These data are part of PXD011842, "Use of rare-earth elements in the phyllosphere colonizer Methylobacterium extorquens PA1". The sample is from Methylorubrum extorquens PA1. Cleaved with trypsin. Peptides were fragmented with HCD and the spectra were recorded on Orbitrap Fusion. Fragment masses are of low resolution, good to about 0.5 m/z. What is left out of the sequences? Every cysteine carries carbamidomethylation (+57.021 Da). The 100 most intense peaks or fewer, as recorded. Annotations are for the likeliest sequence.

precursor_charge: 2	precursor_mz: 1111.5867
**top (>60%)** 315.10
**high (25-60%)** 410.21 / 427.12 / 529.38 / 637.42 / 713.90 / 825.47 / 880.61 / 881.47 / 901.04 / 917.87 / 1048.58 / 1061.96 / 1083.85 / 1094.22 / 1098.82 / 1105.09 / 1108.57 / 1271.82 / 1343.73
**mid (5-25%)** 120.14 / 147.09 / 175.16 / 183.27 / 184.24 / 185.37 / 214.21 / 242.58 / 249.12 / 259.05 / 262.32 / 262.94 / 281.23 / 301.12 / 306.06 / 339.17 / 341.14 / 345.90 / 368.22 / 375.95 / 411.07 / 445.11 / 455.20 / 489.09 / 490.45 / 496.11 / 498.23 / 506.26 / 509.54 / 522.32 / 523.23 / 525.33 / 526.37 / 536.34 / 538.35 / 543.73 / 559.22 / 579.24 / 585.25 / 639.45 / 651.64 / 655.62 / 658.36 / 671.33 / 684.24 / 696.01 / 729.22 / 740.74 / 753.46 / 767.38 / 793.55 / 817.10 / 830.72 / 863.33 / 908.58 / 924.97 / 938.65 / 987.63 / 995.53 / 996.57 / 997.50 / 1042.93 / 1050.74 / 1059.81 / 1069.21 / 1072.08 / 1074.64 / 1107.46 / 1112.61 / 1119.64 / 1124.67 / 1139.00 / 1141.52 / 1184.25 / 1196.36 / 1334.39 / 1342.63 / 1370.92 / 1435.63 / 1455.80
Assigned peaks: 175.16 is y1, 637.42 is y5, 825.47 is y7, 938.65 is y8, 995.53 is y9, 1124.67 is y10, 1271.82 is y11, 1342.63 is y12, 1455.80 is y13, 185.37 is b2, 427.12 is b4, 639.45 is b6, 767.38 is b7, 880.61 is b8, 1098.82 is b10, 281.23 is b3-H2O, 410.21 is b4-NH3, 522.32 is y4 or b5-H2O, 120.14 is imm. F, 996.57 is y9 isotope
Likeliest peptide: IANQLVQIAFEGLGMDYIAR
Match probability: 99%
Modified residues: none
Elemental formula: C100H160N26O29S
Theoretical neutral mass: 2221.1565 Da
Precursor mass error: +1.0 ppm
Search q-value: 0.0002
Neutral mass: 2221.159 Da
Order not fixed by the main ion series: I1-A2, N3-Q4, L5-V6, G14-M15, D16-A19